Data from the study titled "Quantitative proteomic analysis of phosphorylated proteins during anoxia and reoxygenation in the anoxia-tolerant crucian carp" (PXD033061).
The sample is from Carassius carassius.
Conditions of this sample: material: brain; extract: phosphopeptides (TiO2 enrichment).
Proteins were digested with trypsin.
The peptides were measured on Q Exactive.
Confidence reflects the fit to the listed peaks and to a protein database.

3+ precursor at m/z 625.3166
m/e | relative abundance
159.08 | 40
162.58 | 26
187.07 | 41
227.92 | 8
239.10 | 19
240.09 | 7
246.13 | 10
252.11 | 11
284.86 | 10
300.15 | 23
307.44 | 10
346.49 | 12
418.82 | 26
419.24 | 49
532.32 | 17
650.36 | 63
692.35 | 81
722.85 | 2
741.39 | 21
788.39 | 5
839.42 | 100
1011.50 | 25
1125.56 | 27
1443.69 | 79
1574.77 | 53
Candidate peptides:
1. DALLQAHNTAFC[Carbamidomethyl]LPFR (99%)
Chemical formula: C84H128N24O23S | Monoisotopic mass: 1872.9305 Da | Backbone bonds with an ion: 8 of 15 | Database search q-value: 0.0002 | Source protein: SLIT-ROBO Rho GTPase-activating protein 3-like isoform X1 (LOC113069112, A0A6P6MNA3) | Position in protein: 305-320 | Precursor neutral mass: 1872.928 Da | Order taken from the database: D1-A2, L4-H7, T9-A10, P14-R16
Interpreted peaks: 159.08 [a(2)]; 187.07 [b(2)]; 252.11 [internal HN]; 300.15 [b(3)]; 419.24 [y(3)]; 532.32 [y(4)]; 692.35 [y(5)]; 722.85 [y(12)-NH3++]; 839.42 [y(6)]; 1011.50 [y(8)]; 1125.56 [y(9)]; 1443.69 [y(12)-H2O]; 1574.77 [y(13)]